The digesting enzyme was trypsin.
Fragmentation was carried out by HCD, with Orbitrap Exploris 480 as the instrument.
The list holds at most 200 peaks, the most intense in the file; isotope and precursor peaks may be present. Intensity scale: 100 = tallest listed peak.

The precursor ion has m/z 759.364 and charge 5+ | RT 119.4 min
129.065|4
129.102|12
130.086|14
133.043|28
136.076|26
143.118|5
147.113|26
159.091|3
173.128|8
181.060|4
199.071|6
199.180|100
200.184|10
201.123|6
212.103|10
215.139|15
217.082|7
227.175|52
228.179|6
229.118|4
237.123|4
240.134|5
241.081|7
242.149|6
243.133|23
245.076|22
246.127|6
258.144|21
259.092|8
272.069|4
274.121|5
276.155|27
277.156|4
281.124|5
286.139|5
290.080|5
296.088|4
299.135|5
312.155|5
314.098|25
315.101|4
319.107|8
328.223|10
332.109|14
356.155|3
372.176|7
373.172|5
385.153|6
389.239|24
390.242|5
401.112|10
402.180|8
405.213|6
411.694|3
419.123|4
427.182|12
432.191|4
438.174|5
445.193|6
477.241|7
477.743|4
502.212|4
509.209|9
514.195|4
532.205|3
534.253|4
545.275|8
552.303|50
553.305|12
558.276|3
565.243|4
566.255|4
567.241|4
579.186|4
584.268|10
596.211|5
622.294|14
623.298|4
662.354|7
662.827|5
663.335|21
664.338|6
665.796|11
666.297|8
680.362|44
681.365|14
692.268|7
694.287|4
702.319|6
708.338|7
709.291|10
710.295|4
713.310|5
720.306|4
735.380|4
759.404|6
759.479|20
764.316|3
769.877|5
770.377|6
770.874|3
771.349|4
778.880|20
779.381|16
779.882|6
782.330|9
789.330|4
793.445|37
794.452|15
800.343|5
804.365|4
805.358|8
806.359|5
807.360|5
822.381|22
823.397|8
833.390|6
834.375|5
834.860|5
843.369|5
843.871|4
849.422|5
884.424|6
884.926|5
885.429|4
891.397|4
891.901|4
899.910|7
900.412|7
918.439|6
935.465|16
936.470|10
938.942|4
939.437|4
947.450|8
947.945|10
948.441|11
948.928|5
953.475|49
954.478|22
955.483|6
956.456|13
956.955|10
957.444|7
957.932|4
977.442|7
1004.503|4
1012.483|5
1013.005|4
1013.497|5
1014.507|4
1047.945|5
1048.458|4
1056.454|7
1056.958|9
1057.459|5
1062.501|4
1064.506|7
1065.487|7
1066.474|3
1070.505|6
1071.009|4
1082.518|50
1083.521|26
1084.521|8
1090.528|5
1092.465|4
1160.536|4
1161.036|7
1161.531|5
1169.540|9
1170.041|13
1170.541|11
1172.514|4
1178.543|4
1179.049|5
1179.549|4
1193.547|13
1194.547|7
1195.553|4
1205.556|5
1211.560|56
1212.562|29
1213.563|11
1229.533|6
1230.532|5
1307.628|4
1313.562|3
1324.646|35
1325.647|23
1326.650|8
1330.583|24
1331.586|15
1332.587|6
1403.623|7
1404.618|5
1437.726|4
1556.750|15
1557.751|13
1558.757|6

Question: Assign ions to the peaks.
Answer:
129.10 → y1-18
130.09 → y1-17
133.04 → imm(C(cam))
136.08 → imm(Y)
147.11 → y1
173.13 → int SI-28
199.07 → int ES-18
199.18 → a2
200.18 → a2 isotope
201.12 → int SI
212.10 → int PN
215.14 → int IT
217.08 → int ES
227.18 → b2
228.18 → b2 isotope
229.12 → int LD
241.08 → int EE-18
242.15 → int LQ
243.13 → int LE
245.08 → int DE
246.13 → int C(cam)L-28
258.14 → y2-18
259.09 → int EE
272.07 → int EC(cam)-18
274.12 → int C(cam)L
276.16 → y2
277.16 → int YL
281.12 → int PNS-18
286.14 → int GLD
290.08 → int EC(cam)
299.14 → int PNS
314.10 → int DES-18
315.10 → int DES-18 isotope
319.11 → int TGC(cam)
328.22 → b3
332.11 → int DES
356.16 → int PNSG
372.18 → int LEE
373.17 → int SGLD
389.24 → y3
390.24 → y3 isotope
401.11 → int EEC(cam)-18
402.18 → int C(cam)LQ
405.21 → int LQY
419.12 → int EEC(cam)
432.19 → int ITGC(cam)
438.17 → int NHAD
445.19 → int LDES
477.24 → y7(2+)
477.74 → y7(2+) isotope
532.21 → int LEEC(cam)
534.25 → int QYLE
545.28 → b5
552.30 → y4
553.31 → y4 isotope
565.24 → int C(cam)LQY
584.27 → int PNSGLD
662.35 → y5-18
662.83 → y10(2+)
663.34 → y5-17
664.34 → y5-17 isotope
680.36 → y5
681.37 → y5 isotope
708.34 → b6
769.88 → b14-18(2+)
770.38 → b14-18(2+) isotope
770.87 → b14-18(2+) 2nd isotope
778.88 → b14(2+)
779.38 → b14(2+) isotope
779.88 → b14(2+) 2nd isotope
793.45 → y6
794.45 → y6 isotope
804.37 → b7-18
805.36 → b7-17
806.36 → b7-17 isotope
807.36 → b7-17 2nd isotope
822.38 → b7
884.42 → b16(2+)
884.93 → b16(2+) isotope
885.43 → b16(2+) 2nd isotope
918.44 → b8-17
935.47 → b8
936.47 → b8 isotope
947.45 → b18-18(2+)
947.95 → b18-18(2+) isotope
948.44 → b18-18(2+) 2nd isotope
953.48 → y7
954.48 → y7 isotope
955.48 → y7 2nd isotope
956.46 → b18(2+)
956.96 → b18(2+) isotope
1013.01 → b19(2+)
1064.51 → y8-18
1065.49 → y8-17
1070.51 → b20(2+)
1071.01 → b20(2+) isotope
1082.52 → y8
1083.52 → y8 isotope
1084.52 → y8 2nd isotope
1169.54 → b22-18(2+)
1170.04 → b22-18(2+) isotope
1170.54 → b22-18(2+) 2nd isotope
1178.54 → b22(2+)
1179.05 → b22(2+) isotope
1179.55 → b22(2+) 2nd isotope
1193.55 → y9-18
1194.55 → y9-18 isotope
1195.55 → y9-18 2nd isotope
1211.56 → y9
1212.56 → y9 isotope
1213.56 → y9 2nd isotope
1307.63 → y10-17
1324.65 → y10
1325.65 → y10 isotope
1326.65 → y10 2nd isotope
1437.73 → y11
1556.75 → b14
1557.75 → b14 isotope
1558.76 → b14 2nd isotope

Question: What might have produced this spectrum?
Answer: LITGC(cam)YNILANHADPNSGLDESILEEC(cam)LQYLEK, 0.90

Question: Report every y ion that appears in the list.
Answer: y1, y2, y3, y4, y5, y6, y7, y8, y9, y10 and y11.

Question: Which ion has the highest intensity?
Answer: m/z 199.180: a2, the first 2 residues (LI), charge 1+, minus CO.

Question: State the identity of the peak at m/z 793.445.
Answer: m/z 793.445 is y6: the last 6 residues (LQYLEK), charge 1+.

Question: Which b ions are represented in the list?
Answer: b2, b3, b5, b6, b7, b8, b14, b16, b18, b19, b20 and b22.